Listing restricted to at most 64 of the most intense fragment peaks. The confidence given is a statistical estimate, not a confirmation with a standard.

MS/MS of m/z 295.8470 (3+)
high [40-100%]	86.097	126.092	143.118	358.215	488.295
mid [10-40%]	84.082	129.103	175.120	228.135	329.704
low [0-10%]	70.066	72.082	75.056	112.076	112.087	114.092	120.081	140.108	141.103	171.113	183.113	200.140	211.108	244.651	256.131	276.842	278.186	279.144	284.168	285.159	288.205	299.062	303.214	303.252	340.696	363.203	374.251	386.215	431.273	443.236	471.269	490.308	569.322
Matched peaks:
m/z 143.118: a2
m/z 86.097: imm. L/I
m/z 358.215: y7^2
m/z 84.082: imm. K-NH3
m/z 329.704: y6^2
m/z 228.135: b3
m/z 129.103: y1-H2O
m/z 431.273: y4
m/z 171.113: b2
m/z 72.082: imm. V
m/z 200.140: a3
m/z 303.214: y2
m/z 276.842: y8^3
m/z 112.087: imm. R-NH3
Peptide call: GLGVQAGRK (confidence 0.90)
Elemental formula: C37H68N14O11 | Intensity explained: 53% | Bonds covered: 5 of 8 | Taxon: Homo sapiens | Residues the ladder does not order: V4-Q5, A6-G7, R8-K9

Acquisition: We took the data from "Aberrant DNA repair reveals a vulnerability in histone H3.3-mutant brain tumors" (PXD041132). Derived from Homo sapiens. Total extracts run on SDS-PAGE; histone and SNAP-H3.3 bands excised, propionylated, trypsin digested, C8 StageTip cleaned; C18 nanoLC 50-min gradient, Q Exactive HF DDA top10. Recorded for this sample: strain: U2OS; material: cells (histone gel bands from total extract). Cleavage enzyme: trypsin. Instrument and fragmentation method: Q Exactive HF, HCD.